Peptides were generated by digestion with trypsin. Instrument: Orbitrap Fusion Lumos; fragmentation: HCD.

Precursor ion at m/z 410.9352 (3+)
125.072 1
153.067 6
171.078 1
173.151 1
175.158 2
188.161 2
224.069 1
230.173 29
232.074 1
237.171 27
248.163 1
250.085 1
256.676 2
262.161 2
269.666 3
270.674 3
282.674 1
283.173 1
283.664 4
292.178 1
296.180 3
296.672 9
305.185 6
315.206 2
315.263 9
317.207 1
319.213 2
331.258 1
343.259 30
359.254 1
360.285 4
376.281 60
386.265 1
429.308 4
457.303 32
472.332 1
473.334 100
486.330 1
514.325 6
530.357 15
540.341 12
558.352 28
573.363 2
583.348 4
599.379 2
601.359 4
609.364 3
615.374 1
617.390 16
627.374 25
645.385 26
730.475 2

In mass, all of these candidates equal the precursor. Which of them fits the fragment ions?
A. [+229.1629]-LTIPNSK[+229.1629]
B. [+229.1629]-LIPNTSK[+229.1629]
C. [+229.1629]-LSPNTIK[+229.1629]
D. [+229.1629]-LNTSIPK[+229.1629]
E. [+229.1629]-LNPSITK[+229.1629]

Final answer: D, [+229.1629]-LNTSIPK[+229.1629]. Matching the b and y ions to the spectrum gives 2 for A, 2 for B, 2 for C, 7 for D and 3 for E.

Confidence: 99%
Marked peaks:
230.173 → tag ion
237.171 → y2++
315.263 → a1
343.259 → b1
359.254 → y1-NH3
376.281 → y1
429.308 → a2
457.303 → b2
473.334 → y2
530.357 → a3
540.341 → b3-H2O
558.352 → b3
617.390 → a4
627.374 → b4-H2O
645.385 → b4